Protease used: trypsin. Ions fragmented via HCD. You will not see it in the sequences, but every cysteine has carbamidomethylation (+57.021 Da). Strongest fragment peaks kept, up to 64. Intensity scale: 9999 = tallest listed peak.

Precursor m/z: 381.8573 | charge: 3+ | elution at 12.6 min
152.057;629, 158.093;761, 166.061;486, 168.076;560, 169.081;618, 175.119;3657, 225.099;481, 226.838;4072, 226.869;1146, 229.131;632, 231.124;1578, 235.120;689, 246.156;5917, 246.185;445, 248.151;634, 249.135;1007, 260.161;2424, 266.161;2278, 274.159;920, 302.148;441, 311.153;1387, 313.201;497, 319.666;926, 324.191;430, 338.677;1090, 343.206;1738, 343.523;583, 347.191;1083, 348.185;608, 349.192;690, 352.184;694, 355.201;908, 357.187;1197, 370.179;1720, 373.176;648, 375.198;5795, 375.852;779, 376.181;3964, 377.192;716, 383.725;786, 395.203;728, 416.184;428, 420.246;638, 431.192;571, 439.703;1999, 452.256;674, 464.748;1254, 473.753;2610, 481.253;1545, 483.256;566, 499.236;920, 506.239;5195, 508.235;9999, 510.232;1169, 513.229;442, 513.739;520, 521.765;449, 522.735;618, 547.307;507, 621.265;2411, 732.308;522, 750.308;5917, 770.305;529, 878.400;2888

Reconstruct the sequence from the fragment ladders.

With a charge of 3+, the precursor at m/z 381.8573 amounts to 1142.550 Da as a neutral molecule.

Take water plus a proton (19.018) as the start and read the y series from the C-terminus:
y1 175.119: +156.101 = R
y2 246.156: +71.037 = A
y3 375.198: +129.042 = E
y4 506.239: +131.041 = M
y5 621.265: +115.026 = D
y6 750.308: +129.043 = E
y7 878.400: +128.092 = K
Difference between MH+ and the last y ion: 265.16 = maybe H + K; order not shown

These singly charged ions give only part of the sequence: [265.16]KEDMEAR.

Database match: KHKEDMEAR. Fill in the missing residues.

Gap 265.16 -> KH (265.154)
Its calculated mass is 1142.550 Da, and the precursor gives 1142.550.

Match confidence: very strong, 99%
Labelled peaks: y1-NH3 158.093, y1 175.119, y2-NH3 229.131, y2 246.156, b2-H2O 248.151, b2-NH3 249.135, b2 266.161, b5-NH3^2+ 311.153, b5^2+ 319.666, y3-H2O 357.187, y3 375.198, parent-H2O^3+ 375.852, parent-NH3^3+ 376.181, HKE-H2O internal 377.192, HKE internal 395.203, y7-NH3^2+ 431.192, y7^2+ 439.703, y4 506.239, y8^2+ 508.235, HKED internal 510.232, y5 621.265, y6 750.308, y7 878.400